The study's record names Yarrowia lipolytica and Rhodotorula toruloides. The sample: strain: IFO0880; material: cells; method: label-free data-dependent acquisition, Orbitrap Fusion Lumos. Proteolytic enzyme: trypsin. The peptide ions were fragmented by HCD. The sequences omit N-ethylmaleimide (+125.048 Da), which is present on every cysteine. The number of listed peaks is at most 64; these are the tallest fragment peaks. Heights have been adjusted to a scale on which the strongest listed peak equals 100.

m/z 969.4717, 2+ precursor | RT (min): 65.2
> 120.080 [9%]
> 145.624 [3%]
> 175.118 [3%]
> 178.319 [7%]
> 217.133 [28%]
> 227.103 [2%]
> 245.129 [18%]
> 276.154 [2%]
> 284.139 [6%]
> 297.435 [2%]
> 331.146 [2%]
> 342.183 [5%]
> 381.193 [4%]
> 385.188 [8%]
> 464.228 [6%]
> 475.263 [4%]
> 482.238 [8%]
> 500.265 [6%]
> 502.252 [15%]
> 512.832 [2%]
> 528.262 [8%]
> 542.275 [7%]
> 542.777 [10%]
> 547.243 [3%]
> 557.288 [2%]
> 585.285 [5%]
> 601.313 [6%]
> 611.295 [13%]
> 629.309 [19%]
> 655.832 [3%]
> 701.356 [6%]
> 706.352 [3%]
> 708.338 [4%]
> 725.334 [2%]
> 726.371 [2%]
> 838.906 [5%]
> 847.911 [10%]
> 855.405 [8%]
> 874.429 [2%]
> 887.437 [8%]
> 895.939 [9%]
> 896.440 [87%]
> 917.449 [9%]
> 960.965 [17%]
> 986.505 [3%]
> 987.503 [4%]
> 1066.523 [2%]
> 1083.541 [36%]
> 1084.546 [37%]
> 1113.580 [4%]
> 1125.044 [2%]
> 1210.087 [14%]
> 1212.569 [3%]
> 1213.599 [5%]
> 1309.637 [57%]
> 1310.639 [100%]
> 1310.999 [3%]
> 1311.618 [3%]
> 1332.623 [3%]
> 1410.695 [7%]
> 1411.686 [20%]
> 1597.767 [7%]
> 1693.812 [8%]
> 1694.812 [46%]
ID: FPPWTPEPPSTPEATQR
Reliability: firm
Other possibilities: -
Modified residues: none
Calculated mass: 1936.9319 Da
Precursor error: -1.6 ppm
Explained intensity: 48%
Bond coverage: 11 of 16
Order not fixed by the main ion series: P9-T11, P12-E13, A14-Q16
Ions assigned:
y1	175.118
y4	475.263
y6	701.356
y9	986.505
y10	1083.541
y10++	542.275
y11	1212.569
y12	1309.637
y13	1410.695
y15	1693.812
y16++	895.939
b2	245.129
b3	342.183
b4	528.262
b5	629.309
b6	726.371
b7	855.405
y10-NH3	1066.523
y15-NH3++	838.906
y16-NH3++	887.437
b5-H2O	611.295
b6-H2O	708.338
a2	217.133
a4	500.265
a5	601.313
p-NH3++	960.965
internal-PPW	381.193
internal-PWT	385.188
internal-PPWT	482.238
F immonium	120.080
y10 13C	1084.546